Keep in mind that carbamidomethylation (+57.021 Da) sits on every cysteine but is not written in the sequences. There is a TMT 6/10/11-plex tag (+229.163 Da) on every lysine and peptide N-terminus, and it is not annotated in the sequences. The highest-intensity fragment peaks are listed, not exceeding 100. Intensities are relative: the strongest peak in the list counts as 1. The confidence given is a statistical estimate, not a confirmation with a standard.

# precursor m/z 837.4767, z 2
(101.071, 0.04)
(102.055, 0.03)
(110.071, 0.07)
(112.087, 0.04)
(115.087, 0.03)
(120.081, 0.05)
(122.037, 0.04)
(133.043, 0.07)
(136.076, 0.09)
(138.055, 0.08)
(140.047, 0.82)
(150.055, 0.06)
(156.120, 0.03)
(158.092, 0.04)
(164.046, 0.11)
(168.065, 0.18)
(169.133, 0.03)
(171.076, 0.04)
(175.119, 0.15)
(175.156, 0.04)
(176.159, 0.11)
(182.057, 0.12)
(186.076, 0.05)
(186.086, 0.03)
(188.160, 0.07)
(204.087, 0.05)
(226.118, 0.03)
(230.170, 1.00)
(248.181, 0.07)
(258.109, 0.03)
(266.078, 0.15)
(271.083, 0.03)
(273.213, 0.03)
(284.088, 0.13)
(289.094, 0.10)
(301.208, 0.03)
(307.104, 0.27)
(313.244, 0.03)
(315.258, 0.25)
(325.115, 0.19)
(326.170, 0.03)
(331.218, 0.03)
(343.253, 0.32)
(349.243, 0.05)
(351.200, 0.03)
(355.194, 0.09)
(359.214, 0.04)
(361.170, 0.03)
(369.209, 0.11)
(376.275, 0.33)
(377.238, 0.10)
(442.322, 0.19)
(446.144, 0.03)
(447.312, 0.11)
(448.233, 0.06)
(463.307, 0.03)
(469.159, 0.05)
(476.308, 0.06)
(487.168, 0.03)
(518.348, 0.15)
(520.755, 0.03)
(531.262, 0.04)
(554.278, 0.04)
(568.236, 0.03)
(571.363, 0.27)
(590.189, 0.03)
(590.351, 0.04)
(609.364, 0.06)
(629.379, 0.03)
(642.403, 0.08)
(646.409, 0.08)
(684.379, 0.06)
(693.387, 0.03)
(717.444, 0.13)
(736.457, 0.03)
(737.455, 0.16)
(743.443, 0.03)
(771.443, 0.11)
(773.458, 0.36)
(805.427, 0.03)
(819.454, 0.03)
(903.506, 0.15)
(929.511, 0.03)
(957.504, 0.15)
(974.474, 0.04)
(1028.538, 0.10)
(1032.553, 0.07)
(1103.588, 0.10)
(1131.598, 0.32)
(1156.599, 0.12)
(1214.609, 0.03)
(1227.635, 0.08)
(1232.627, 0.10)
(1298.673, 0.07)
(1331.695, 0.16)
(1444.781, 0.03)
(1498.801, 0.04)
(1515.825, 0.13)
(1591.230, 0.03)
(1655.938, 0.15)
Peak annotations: 376.275 y_1, 447.312 y_2, 518.348 y_3, 646.409 y_4, 717.444 y_5, 903.506 y_7, 1032.553 y_8, 1103.588 y_9, 1232.627 y_10, 1331.695 y_11, 343.253 b_1, 442.322 b_2, 571.363 b_3, 642.403 b_4, 771.443 b_5, 957.504 b_7, 1028.538 b_8, 1156.599 b_9, 1227.635 b_10, 1298.673 b_11, 629.379 y_4-NH3, 1214.609 y_10-H2O, 315.258 a_1, 743.443 a_5, 929.511 a_7, 258.109 internal-AEG, 101.071 imm Q, 102.055 imm E, 230.170 intact tag
Best match: IVQ(deam)AEGEAQAAK
Certainty: 99%
Theoretical neutral mass: 1672.9401 Da
Matched intensity: 42%
Cleavages seen: 10 of 11
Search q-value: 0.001
From protein: Prohibitin (NEMVEDRAFT_v1g242223, A7S1L7)
Neutral mass: 1672.939 Da

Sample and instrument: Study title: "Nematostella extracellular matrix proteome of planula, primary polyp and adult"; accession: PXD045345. The sample was prepared from Nematostella vectensis. Experimental condition: material: decellularized mesoglea (extracellular matrix). Digest: trypsin. Tandem mass spectra were obtained on Q Exactive.